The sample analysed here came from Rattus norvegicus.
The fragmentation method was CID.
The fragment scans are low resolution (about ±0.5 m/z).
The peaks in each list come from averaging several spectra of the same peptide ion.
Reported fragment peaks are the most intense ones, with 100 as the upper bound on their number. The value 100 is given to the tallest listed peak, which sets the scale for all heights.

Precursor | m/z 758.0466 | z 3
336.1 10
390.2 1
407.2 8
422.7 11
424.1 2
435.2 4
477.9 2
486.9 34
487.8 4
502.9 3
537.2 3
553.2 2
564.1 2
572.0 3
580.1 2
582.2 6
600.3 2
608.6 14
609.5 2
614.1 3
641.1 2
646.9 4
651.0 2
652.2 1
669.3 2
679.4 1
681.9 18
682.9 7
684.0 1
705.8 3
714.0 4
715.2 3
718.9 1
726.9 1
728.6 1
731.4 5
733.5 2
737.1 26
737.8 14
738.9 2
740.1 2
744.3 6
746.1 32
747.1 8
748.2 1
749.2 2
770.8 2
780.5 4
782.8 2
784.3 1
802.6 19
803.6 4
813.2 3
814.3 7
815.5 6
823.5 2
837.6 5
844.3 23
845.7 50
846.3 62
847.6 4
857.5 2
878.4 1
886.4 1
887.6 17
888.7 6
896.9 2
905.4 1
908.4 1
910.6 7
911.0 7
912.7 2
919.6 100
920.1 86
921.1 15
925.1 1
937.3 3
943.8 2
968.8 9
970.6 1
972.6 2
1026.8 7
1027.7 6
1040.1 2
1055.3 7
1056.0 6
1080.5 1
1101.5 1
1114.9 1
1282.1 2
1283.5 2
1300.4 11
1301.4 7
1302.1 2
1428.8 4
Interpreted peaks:
600.3	y5
844.3	y7
422.7	y7(2+)
486.9	y8(2+)
608.6	y10(2+)
681.9	y11(2+)
746.1	y12(2+)
802.6	y13(2+)
846.3	y14(2+)
919.6	y15(2+)
968.8	y16(2+)
336.1	b3
435.2	b4
669.3	b6
1300.4	b11
407.2	a4
1301.4	b11+i
Peptide call: YGDVFSLQM[+15.9949]GWKPM[+15.9949]VIVNR 98%
Modifications: oxidation on M9 and oxidation on M14; Elemental formula: C103H158N26O28S2; Monoisotopic mass: 2271.1180 Da; Matched intensity: 46%; Bonds covered: 10 of 18; Protein match: Cytochrome P450 2D10 (Cyp2d10, P12939); Residues: 68-86; Order not fixed by the main ion series: Y1-D3, G10-W11, P13-M14, V15-R19